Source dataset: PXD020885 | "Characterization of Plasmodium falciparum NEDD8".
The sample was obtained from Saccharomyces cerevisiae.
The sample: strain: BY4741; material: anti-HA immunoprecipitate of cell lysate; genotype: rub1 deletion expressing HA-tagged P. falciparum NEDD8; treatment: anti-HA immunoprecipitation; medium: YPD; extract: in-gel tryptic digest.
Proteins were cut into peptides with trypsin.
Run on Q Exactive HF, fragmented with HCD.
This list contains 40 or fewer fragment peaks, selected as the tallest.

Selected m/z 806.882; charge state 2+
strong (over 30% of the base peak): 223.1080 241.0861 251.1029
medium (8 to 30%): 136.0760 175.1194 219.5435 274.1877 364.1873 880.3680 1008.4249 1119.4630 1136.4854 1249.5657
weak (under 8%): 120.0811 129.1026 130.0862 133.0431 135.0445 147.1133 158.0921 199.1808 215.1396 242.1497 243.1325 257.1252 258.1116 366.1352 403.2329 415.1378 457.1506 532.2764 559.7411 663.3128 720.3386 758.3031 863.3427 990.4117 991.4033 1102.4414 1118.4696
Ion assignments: y1 +R at 175.1194 | y2 +V at 274.1877 | y3 +E at 403.2329 | y4 +E at 532.2764 | y5 +M at 663.3128 | y6 +G at 720.3386 | y7 +C(cam) at 880.3680 | y8 +Q at 1008.4249 | y9 +Q at 1136.4854 | y10 +I at 1249.5657 | b2 +SY at 251.1029 | b3 +L at 364.1873 | y1-NH3 at 158.0921 | y7-NH3 at 863.3427 | y8-H2O at 990.4117 | y8-NH3 at 991.4033 | y9-H2O at 1118.4696 | y9-NH3 at 1119.4630 | y9-H2O++ at 559.7411 | a2 at 223.1080 | internal-IQ at 242.1497 | internal-QQ at 257.1252 | immonium C(cam) at 133.0431 | immonium Y at 136.0760
Proposed sequence: SYLIQQC(cam)GMEEVR
ID confidence: high
Matched intensity: 60%
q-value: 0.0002
Observed mass: 1611.749 Da
Order not fixed by the main ion series: S1-Y2